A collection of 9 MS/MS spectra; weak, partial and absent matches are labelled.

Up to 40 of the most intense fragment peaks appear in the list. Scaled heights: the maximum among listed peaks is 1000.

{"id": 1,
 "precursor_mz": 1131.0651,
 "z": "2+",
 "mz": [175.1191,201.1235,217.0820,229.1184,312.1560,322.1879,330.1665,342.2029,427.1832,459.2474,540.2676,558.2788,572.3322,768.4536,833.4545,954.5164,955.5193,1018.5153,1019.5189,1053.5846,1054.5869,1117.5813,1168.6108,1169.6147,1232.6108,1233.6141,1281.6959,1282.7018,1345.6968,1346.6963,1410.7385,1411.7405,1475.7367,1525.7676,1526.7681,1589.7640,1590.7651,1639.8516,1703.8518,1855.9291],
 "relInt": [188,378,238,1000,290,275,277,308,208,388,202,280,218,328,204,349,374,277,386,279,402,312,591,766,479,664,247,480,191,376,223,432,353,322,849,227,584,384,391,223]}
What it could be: {"VELSELDEIDVADM[+15.9949]LLHFR selected as M+1": "99%"}
Chemical formula: C99H158N24O34S; Share of listed intensity explained: 87%
Identified fragments: {"175.1191": "y1", "322.1879": "y2", "459.2474": "y3", "572.3322": "y4", "1018.5153": "y8", "1117.5813": "y9", "1232.6108": "y10", "1345.6968": "y11", "1589.7640": "y13", "229.1184": "b2", "342.2029": "b3", "558.2788": "b5", "768.4536": "y6-CH4SO", "954.5164": "y8-CH4SO", "1053.5846": "y9-CH4SO", "1168.6108": "y10-CH4SO", "1281.6959": "y11-CH4SO", "1410.7385": "y12-CH4SO", "1525.7676": "y13-CH4SO", "540.2676": "b5-H2O", "201.1235": "a2", "312.1560": "int. ELS-H2O", "330.1665": "int. ELS", "955.5193": "y8-CH4SO isotope", "1019.5189": "y8 isotope", "1054.5869": "y9-CH4SO isotope", "1169.6147": "y10-CH4SO isotope", "1233.6141": "y10 isotope", "1282.7018": "y11-CH4SO isotope", "1346.6963": "y11 isotope", "1411.7405": "y12-CH4SO isotope", "1526.7681": "y13-CH4SO isotope", "1590.7651": "y13 isotope"}

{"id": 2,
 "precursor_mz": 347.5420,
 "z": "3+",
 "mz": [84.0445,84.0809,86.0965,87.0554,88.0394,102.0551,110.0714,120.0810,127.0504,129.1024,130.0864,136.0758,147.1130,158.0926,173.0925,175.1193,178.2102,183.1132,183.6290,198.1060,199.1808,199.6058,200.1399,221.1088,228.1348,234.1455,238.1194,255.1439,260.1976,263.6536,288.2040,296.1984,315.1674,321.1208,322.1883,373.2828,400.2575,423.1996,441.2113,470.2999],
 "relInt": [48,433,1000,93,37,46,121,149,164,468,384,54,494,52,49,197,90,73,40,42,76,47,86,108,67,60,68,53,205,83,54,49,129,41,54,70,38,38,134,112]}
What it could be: {"PN[+0.9840]DIINILK": "50%", "PNDIINILK selected as M+1": "35%"}
Deamidation and a 13C precursor both add about 1 Da.
Identified fragments, taking the likeliest candidate: {"147.1130": "y1", "260.1976": "y2", "373.2828": "y3", "441.2113": "b4", "129.1024": "y1-H2O", "130.0864": "y1-NH3", "470.2999": "y4-NH3", "423.1996": "b4-H2O", "200.1399": "int. IN-CO", "228.1348": "int. IN", "84.0809": "immonium K-NH3", "86.0965": "immonium L/I", "87.0554": "immonium N", "88.0394": "immonium D"}

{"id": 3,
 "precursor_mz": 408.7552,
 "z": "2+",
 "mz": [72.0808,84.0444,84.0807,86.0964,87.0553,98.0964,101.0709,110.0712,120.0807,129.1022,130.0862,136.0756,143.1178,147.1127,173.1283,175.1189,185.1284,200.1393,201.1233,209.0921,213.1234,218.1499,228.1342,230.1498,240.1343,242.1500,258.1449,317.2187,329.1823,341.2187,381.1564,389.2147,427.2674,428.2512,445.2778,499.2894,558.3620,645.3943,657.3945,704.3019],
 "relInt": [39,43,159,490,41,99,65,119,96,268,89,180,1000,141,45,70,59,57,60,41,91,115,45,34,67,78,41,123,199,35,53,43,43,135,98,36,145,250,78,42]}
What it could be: unassigned

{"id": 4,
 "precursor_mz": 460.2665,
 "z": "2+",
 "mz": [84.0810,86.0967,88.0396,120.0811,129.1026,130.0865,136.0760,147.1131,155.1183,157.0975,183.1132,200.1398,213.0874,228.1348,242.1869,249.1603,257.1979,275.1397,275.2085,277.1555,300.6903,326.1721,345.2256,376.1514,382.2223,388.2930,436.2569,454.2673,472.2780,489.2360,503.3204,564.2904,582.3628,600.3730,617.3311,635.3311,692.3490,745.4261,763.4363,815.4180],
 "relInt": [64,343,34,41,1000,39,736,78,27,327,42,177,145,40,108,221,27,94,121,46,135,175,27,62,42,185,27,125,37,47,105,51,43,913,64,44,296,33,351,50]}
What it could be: {"[+42.0106]-IYPDLKK selected as M+1": "90%"}
Chemical formula: C44H71N9O12; Share of listed intensity explained: 75%
Identified fragments: {"147.1131": "y1", "275.2085": "y2", "388.2930": "y3", "503.3204": "y4", "600.3730": "y5", "300.6903": "y5++", "763.4363": "y6", "382.2223": "y6++", "129.1026": "y1-H2O", "130.0865": "y1-NH3", "257.1979": "y2-H2O", "582.3628": "y5-H2O", "745.4261": "y6-H2O", "213.0874": "int. PD", "242.1869": "int. LK", "326.1721": "int. PDL", "376.1514": "int. YPD", "454.2673": "int. PDLK", "489.2360": "int. YPDL", "84.0810": "immonium K-NH3", "86.0967": "immonium L/I", "88.0396": "immonium D", "136.0760": "immonium Y"}

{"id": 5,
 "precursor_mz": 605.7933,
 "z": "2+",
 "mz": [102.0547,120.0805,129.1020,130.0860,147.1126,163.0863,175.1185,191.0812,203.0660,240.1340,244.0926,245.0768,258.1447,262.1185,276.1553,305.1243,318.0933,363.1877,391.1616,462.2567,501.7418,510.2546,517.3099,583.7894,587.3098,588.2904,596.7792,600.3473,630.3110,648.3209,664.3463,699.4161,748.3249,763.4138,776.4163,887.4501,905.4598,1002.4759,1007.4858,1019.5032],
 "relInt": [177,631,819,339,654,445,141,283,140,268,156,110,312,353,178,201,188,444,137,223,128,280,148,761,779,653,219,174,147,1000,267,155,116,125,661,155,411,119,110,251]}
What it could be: {"[+42.0106]-FNEKGEVSEK selected as M+2": "95%"}
Chemical formula: C52H81N13O20; Share of listed intensity explained: 55%
Identified fragments: {"147.1126": "y1", "276.1553": "y2", "363.1877": "y3", "462.2567": "y4", "648.3209": "y6", "776.4163": "y7", "905.4598": "y8", "1019.5032": "y9", "510.2546": "y9++", "129.1020": "y1-H2O", "130.0860": "y1-NH3", "258.1447": "y2-H2O", "630.3110": "y6-H2O", "887.4501": "y8-H2O", "1002.4759": "y9-NH3", "501.7418": "y9-NH3++", "244.0926": "int. NE", "102.0547": "immonium E", "120.0805": "immonium F"}

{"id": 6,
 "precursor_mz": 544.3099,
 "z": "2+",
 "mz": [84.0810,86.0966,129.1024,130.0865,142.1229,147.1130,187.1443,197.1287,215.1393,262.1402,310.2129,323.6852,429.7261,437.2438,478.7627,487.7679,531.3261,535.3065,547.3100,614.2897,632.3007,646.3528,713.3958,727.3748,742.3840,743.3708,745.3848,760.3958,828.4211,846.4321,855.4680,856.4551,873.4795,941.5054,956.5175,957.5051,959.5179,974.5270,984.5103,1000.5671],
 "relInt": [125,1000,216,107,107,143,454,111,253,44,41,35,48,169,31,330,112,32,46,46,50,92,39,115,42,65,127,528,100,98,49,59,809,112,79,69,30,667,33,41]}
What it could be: {"IKN[+0.9840]QANGTIK": "70%", "IKNQAN[+0.9840]GTIK": "25%"}
The doubt is over which residue is modified.
Identified fragments, taking the likeliest candidate: {"147.1130": "y1", "846.4321": "y8", "974.5270": "y9", "487.7679": "y9++", "727.3748": "b7", "828.4211": "b8", "941.5054": "b9", "129.1024": "y1-H2O", "130.0865": "y1-NH3", "713.3958": "y7-H2O", "956.5175": "y9-H2O", "957.5051": "y9-NH3", "478.7627": "y9-H2O++", "535.3065": "precursor-H2O++", "187.1443": "int. TI-CO", "197.1287": "int. TI-H2O", "215.1393": "int. TI", "84.0810": "immonium K-NH3", "86.0966": "immonium L/I"}

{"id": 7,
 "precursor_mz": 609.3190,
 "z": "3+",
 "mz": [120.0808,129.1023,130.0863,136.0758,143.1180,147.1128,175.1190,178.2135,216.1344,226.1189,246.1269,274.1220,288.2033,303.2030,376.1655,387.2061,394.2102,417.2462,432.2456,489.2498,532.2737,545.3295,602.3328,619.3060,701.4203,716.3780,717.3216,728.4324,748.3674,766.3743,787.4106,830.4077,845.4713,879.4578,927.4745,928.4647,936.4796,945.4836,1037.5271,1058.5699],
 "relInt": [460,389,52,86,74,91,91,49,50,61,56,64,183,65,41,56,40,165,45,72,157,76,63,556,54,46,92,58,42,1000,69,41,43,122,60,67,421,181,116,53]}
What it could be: {"SKC[+57.0215]IINATGIFSDEIR selected as M+2": "99%"}
Chemical formula: C78H130N22O26S; Share of listed intensity explained: 77%
Identified fragments: {"175.1190": "y1", "288.2033": "y2", "417.2462": "y3", "532.2737": "y4", "619.3060": "y5", "766.3743": "y6", "879.4578": "y7", "936.4796": "y8", "1037.5271": "y9", "216.1344": "b2", "376.1655": "b3", "489.2498": "b4", "602.3328": "b5", "716.3780": "b6", "787.4106": "b7", "394.2102": "b7++", "945.4836": "b9", "1058.5699": "b10", "748.3674": "y6-H2O", "927.4745": "b9-H2O", "928.4647": "b9-NH3", "246.1269": "int. C[+57.0215]I-CO", "274.1220": "int. C[+57.0215]I", "387.2061": "int. C[+57.0215]II", "120.0808": "immonium F"}

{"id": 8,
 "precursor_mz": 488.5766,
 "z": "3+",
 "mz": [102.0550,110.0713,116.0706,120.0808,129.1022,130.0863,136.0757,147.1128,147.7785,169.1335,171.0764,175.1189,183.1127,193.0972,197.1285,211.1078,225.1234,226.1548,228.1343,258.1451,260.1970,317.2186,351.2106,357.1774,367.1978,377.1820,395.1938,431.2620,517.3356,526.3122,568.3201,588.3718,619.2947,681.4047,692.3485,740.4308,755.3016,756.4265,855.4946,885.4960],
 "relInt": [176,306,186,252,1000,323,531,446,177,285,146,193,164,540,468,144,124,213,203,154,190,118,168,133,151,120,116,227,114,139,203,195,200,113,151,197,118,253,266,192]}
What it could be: {"LNM[+15.9949]GM[+15.9949]GFLHGVQK": "99%"}
Chemical formula: C63H102N18O18S2; Error: +1.3 ppm; Share of listed intensity explained: 38%
Identified fragments: {"147.1128": "y1", "431.2620": "y4", "568.3201": "y5", "681.4047": "y6", "885.4960": "y8", "228.1343": "b2", "129.1022": "y1-H2O", "130.0863": "y1-NH3", "258.1451": "y2-NH3", "211.1078": "b2-NH3", "110.0713": "immonium H", "120.0808": "immonium F"}

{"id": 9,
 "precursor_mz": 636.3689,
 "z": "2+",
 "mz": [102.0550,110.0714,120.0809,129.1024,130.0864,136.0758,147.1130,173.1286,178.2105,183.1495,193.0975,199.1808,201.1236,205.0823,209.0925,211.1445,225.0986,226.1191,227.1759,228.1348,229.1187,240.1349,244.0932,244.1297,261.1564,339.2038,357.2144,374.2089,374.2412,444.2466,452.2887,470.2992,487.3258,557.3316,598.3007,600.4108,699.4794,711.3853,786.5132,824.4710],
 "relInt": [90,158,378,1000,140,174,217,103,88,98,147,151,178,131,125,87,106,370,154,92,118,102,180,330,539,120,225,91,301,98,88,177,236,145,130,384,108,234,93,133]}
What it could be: {"DKAEN[+0.9840]ILLRAK": "98%"}
Chemical formula: C55H98N16O18; Error: -1.0 ppm; Share of listed intensity explained: 47%
Identified fragments: {"147.1130": "y1", "374.2412": "y3", "487.3258": "y4", "600.4108": "y5", "244.1297": "b2", "129.1024": "y1-H2O", "130.0864": "y1-NH3", "201.1236": "y2-NH3", "357.2144": "y3-NH3", "470.2992": "y4-NH3", "226.1191": "b2-H2O", "102.0550": "immonium E"}

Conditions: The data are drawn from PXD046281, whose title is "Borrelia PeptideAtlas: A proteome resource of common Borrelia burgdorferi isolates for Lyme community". Organism of origin: Borreliella burgdorferi. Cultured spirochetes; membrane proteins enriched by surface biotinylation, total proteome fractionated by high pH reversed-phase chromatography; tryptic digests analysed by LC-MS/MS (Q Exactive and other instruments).